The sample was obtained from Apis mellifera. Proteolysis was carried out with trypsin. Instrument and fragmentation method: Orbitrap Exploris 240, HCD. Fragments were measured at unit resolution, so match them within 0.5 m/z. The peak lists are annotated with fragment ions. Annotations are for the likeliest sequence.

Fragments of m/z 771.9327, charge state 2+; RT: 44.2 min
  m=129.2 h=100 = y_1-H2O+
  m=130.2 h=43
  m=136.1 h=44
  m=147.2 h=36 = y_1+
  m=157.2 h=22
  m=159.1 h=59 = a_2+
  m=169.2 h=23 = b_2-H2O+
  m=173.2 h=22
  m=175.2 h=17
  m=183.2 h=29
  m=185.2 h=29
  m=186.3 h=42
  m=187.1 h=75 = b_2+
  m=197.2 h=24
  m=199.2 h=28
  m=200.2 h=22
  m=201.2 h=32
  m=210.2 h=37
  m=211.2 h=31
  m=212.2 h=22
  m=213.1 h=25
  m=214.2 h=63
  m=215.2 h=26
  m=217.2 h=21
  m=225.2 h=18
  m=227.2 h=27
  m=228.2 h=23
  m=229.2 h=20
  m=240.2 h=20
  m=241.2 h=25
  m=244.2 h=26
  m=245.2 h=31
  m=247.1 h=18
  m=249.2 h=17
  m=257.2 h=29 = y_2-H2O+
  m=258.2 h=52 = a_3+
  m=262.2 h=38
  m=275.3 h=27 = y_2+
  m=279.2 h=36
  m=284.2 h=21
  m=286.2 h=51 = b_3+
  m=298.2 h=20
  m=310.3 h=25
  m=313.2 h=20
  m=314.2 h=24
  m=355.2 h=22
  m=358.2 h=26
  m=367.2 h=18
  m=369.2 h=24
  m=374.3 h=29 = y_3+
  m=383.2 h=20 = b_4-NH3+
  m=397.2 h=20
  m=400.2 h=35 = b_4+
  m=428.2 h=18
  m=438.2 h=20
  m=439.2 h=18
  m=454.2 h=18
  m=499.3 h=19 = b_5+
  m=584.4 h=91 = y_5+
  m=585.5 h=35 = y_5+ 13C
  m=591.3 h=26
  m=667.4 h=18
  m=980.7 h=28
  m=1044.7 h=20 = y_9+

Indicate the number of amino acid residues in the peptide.
Residue count: 14.

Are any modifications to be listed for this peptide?
Yes, the peptide bears oxidation on M9.

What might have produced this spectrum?
DAVNVSLLM(ox)PLVQK (0.99)

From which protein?
Kinectin isoform X1 (LOC409414, A0A7M7L2R2), residues 275 to 288.

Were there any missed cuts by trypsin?
None present.

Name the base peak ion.
Ion y_1-H2O+ is the peak at m/z 129.2: the last residue (K), charge 1+ after loss of water.

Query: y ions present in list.
y1, y2, y3, y5 and y9.